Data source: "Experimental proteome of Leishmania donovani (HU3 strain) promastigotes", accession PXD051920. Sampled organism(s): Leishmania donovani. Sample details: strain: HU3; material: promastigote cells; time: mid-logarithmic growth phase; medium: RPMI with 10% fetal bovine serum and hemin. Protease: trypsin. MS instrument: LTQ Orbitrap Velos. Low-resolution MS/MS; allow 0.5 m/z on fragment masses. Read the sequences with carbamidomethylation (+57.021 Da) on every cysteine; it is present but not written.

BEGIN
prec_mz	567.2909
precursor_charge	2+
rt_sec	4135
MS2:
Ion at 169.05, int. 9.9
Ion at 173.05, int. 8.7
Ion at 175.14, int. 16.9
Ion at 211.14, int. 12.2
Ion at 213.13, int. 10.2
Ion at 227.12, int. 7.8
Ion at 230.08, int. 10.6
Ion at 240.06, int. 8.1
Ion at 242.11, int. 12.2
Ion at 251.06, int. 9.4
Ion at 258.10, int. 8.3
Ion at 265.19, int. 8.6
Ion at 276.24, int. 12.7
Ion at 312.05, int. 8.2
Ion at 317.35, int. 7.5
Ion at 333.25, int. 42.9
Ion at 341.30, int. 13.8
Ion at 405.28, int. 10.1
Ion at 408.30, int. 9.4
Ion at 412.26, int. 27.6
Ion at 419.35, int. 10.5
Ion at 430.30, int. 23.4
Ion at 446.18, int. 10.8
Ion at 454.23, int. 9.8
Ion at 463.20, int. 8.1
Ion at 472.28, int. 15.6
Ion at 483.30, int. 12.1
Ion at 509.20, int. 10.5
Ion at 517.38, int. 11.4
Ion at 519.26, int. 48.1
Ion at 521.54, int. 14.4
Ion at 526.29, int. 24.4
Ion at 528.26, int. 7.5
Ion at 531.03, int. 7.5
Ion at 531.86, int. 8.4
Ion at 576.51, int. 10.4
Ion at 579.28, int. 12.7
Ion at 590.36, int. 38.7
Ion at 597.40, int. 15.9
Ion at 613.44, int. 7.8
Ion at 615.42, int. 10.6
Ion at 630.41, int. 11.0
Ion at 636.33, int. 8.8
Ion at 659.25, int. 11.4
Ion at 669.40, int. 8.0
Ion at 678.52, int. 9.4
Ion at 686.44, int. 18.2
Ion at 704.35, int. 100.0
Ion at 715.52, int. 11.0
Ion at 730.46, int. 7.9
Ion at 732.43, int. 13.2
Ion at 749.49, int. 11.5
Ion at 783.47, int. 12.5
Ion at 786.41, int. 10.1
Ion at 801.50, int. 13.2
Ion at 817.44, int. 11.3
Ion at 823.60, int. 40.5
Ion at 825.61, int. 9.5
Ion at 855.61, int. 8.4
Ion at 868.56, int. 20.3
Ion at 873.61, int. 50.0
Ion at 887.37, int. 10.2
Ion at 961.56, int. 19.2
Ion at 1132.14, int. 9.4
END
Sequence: ATSGINAWGTR
Confidence: firm, 99%
Chemical formula: C48H76N16O16
Precursor neutral mass: 1132.567 Da
Peak labels:
m/z 704.35: y6
m/z 519.26: y4
m/z 333.25: y3
m/z 590.36: y5
m/z 412.26: b5-H2O
m/z 526.29: b6-H2O
m/z 430.30: b5
m/z 961.56: y9
m/z 175.14: y1
m/z 597.40: b7-H2O
m/z 801.50: b8
m/z 276.24: y2
m/z 783.47: b8-H2O
m/z 242.11: b3-H2O
m/z 817.44: y7
m/z 615.42: b7
m/z 173.05: b2
m/z 531.86: y10 2+
m/z 317.35: b4